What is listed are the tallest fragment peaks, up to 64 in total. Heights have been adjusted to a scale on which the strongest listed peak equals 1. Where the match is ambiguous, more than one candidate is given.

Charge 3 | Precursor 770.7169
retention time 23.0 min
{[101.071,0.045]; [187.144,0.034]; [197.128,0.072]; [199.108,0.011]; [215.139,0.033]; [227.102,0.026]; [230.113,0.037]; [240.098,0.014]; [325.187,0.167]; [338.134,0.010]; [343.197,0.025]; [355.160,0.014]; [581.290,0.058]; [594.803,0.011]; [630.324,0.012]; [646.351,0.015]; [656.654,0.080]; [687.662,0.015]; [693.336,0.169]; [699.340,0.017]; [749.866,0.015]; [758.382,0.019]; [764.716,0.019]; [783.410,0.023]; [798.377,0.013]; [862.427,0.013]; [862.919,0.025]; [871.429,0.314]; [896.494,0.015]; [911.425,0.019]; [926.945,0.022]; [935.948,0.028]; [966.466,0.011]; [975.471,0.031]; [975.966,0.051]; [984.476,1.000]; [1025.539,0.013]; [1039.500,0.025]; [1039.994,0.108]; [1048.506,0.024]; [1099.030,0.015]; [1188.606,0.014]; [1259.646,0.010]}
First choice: ITQPEPEQQAYELHQENKK [very high]
Elemental formula: C100H156N28O35 | Theoretical neutral mass: 2309.1288 Da | Precursor error: +0.0 ppm | Intensity explained: 88% | Bond coverage: 12 of 18 | Precursor neutral mass: 2309.129 Da | Stretches of unproven order: P6-E7, Q15-K19
Fragment annotation: y5 (646.351), y6 (783.410), y7 (896.494), y8 (1025.539), y9 (1188.606), y9++ (594.803), y10 (1259.646), y10++ (630.324), y12++ (758.382), y14++ (871.429), y15++ (935.948), y16++ (984.476), y16+++ (656.654), y17++ (1048.506), y17+++ (699.340), y18++ (1099.030), b2 (215.139), b3 (343.197), y12-NH3++ (749.866), y14-H2O++ (862.427), y14-NH3++ (862.919), y15-H2O++ (926.945), y16-H2O++ (975.471), y16-NH3++ (975.966), y17-H2O++ (1039.500), y17-NH3++ (1039.994), b2-H2O (197.128), b3-H2O (325.187), a2 (187.144), precursor-H2O+++ (764.716), int(PE-CO) (199.108), int(PE) (227.102), int(TQ) (230.113), int(QPE) (355.160), imm Q (101.071)

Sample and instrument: Ions fragmented via HCD. Material: synthetic peptides.